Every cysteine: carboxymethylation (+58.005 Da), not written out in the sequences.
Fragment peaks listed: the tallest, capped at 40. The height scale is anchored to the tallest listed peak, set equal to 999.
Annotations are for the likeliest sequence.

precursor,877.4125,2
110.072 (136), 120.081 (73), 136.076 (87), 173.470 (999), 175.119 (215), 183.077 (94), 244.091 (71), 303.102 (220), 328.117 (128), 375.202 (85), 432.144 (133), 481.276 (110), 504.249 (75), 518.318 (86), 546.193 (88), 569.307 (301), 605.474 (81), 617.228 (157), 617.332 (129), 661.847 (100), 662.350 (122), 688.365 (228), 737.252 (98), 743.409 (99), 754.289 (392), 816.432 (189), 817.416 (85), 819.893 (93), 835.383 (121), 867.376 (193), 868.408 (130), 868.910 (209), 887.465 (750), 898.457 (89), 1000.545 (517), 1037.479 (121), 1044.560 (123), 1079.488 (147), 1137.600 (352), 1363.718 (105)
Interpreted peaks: 175.119 (y1) | 375.202 (y3) | 504.249 (y4) | 617.332 (y5) | 688.365 (y6) | 816.432 (y7) | 887.465 (y8) | 1000.545 (y9) | 1137.600 (y10) | 569.307 (y10++) | 661.847 (y12++) | 303.102 (b2) | 432.144 (b3) | 546.193 (b4) | 617.228 (b5) | 754.289 (b6) | 867.376 (b7) | 737.252 (b6-NH3) | 868.408 (parent-H2O++) | 868.910 (parent-NH3++) | 110.072 (imm H) | 662.350 (y12++ isotope)
Ranked matches: {"[+27.9949]-CLENAHLAQALEAER": "probable"}
Mods: formylation on the N-terminus; Formula: C72H116N22O27S; Theoretical neutral mass: 1752.8101 Da; Error: +0.2 ppm; Backbone bonds with an ion: 12 of 14; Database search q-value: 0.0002; From protein: Myosin phosphatase Rho-interacting protein (MPRIP, Q6WCQ1); Protein positions: 831-845; Observed mass: 1752.810 Da

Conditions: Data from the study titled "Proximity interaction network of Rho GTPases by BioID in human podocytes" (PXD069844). The sample under study is from Homo sapiens. The sample: material: immortalized podocytes, streptavidin pulldown; treatment: BioID bait Cdc42; genotype: wild type. Digestion was done with trypsin. Which instrument? Orbitrap Fusion.